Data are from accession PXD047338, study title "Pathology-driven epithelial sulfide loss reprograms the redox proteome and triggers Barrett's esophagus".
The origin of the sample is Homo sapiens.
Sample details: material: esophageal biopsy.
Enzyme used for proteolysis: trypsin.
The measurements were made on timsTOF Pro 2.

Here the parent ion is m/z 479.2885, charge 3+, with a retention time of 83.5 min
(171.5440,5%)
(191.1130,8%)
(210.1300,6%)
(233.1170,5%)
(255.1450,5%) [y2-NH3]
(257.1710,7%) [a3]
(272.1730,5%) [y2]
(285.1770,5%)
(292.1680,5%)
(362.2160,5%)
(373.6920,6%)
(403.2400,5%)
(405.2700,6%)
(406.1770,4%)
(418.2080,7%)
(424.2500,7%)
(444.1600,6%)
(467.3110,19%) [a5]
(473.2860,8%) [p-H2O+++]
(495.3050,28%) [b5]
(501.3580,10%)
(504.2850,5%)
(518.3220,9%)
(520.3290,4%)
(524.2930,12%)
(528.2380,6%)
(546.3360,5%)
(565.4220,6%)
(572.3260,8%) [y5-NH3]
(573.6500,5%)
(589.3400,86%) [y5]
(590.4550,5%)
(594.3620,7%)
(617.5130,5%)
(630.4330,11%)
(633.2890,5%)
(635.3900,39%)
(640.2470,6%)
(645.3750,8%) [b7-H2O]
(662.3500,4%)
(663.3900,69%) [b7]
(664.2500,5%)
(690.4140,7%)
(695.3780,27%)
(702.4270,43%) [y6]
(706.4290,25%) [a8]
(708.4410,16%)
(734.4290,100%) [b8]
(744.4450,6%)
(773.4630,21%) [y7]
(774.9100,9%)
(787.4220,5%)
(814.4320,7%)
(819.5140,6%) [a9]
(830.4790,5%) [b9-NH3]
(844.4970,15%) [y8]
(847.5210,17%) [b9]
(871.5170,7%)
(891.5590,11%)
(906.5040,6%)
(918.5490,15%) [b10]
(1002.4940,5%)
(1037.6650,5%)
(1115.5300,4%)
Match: AGRPLPAALAFVPR (confidence 99%)
Modified residues: none | Molecular formula: C67H110N20O15 | Monoisotopic mass: 1434.8460 Da | Precursor error: -1.6 ppm | Matched intensity: 59% | Residues whose order the peaks leave open: A1-L5, F11-V12, P13-R14